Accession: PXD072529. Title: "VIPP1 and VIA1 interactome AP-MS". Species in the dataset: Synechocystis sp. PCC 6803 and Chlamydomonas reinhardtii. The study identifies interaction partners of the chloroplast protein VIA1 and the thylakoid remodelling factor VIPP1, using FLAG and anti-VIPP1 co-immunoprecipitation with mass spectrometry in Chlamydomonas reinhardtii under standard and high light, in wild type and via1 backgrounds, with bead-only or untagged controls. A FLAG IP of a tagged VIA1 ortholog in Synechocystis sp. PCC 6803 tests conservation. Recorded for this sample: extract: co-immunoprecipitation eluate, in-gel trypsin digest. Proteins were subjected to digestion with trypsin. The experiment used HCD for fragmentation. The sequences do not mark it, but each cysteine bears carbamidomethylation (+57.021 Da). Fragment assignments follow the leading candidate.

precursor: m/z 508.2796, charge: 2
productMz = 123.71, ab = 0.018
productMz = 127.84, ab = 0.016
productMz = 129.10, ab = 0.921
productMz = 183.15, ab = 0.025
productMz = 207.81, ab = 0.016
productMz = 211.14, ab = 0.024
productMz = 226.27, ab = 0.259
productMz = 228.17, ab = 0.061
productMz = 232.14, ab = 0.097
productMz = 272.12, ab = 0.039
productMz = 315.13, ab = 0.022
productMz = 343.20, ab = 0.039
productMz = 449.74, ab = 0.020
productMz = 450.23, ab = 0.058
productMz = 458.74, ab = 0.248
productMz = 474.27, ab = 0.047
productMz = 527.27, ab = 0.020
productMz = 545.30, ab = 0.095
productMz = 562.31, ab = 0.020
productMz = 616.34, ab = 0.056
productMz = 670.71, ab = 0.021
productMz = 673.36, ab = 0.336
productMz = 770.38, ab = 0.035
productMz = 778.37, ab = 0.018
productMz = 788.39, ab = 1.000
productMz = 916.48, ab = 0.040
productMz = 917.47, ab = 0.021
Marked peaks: 232.14 (y2), 474.27 (y4), 545.30 (y5), 616.34 (y6), 673.36 (y7), 788.39 (y8), 916.48 (y9), 458.74 (y9(2+)), 228.17 (b2), 343.20 (b3), 770.38 (y8-18), 449.74 (y9-18(2+)), 450.23 (y9-17(2+)), 211.14 (b2-17), 315.13 (int(DGAA))
Call: VKDGAALEGR [99%]
Elemental formula: C42H74N14O15 | From protein: Geranylgeranyl diphosphate reductase, chloroplastic (CHLRE_01g050950v5, A8HNE8) | Location: 69-78